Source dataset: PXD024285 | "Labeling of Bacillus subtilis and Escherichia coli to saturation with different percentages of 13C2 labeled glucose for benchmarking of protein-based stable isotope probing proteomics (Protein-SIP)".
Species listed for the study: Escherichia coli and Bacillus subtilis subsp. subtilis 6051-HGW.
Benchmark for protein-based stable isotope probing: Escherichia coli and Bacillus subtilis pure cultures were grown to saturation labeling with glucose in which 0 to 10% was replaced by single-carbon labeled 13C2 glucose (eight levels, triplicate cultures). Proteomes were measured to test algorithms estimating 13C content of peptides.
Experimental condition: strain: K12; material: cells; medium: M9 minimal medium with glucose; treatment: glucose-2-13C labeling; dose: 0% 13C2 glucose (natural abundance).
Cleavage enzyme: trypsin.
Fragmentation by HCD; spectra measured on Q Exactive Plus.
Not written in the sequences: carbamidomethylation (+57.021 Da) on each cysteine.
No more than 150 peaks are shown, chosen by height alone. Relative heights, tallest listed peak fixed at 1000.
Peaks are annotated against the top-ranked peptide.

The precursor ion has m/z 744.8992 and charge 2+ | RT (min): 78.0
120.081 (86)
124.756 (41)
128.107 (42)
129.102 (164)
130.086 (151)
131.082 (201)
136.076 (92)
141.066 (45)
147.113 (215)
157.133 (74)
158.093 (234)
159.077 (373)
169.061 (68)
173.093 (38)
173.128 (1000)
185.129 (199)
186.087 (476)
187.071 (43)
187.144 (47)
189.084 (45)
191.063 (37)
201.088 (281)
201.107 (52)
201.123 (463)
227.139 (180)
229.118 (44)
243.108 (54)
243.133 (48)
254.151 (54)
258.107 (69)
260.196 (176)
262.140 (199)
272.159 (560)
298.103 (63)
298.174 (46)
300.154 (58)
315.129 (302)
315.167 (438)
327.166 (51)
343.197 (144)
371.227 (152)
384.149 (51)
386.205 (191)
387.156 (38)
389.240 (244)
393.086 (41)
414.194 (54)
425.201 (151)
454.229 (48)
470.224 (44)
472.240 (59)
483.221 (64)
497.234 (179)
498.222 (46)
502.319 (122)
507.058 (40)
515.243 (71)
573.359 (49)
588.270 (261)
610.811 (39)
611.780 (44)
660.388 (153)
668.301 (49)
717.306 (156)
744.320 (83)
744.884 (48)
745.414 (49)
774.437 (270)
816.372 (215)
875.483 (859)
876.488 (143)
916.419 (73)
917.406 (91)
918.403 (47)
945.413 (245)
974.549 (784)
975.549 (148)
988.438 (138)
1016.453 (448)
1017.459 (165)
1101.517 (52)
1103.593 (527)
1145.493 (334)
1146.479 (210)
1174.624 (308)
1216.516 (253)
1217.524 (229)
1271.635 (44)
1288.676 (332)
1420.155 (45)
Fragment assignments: 129.102 is y1-18 | 130.086 is y1-17 | 131.082 is internal-SA-28 | 141.066 is internal-SA-18 | 147.113 is y1 | 157.133 is internal-AI-28 | 158.093 is internal-NA-28 | 159.077 is internal-SA | 173.093 is internal-AE-28 | 173.128 is a2 | 185.129 is internal-AI | 186.087 is internal-NA | 201.088 is internal-AE | 201.123 is b2 | 229.118 is internal-EV | 243.133 is internal-IE | 254.151 is internal-SAI-18 | 260.196 is y2 | 272.159 is internal-SAI | 300.154 is internal-AEV | 315.129 is internal-NAE | 315.167 is b3 | 371.227 is y3-18 | 386.205 is b4 | 389.240 is y3 | 414.194 is internal-NAEV | 497.234 is b5-18 | 498.222 is b5-17 | 502.319 is y4 | 515.243 is b5 | 573.359 is y5 | 660.388 is y6 | 774.437 is y7 | 875.483 is y8 | 876.488 is y8 isotope | 916.419 is b9 | 974.549 is y9 | 975.549 is y9 isotope | 1103.593 is y10 | 1174.624 is y11 | 1271.635 is y12-17 | 1288.676 is y12
Likeliest peptide: SINAEVTNSAIELK (confidence 99%)
Mods: none
Calculated mass: 1487.7831 Da
Precursor mass error: +0.5 ppm
Share of listed intensity explained: 67%
Bond coverage: 12 of 13
Protein: Endoribonuclease YicC (yicC, P23839)
Protein's organism: Escherichia coli
Neutral mass: 1487.784 Da
Residues whose order the peaks leave open: S1-I2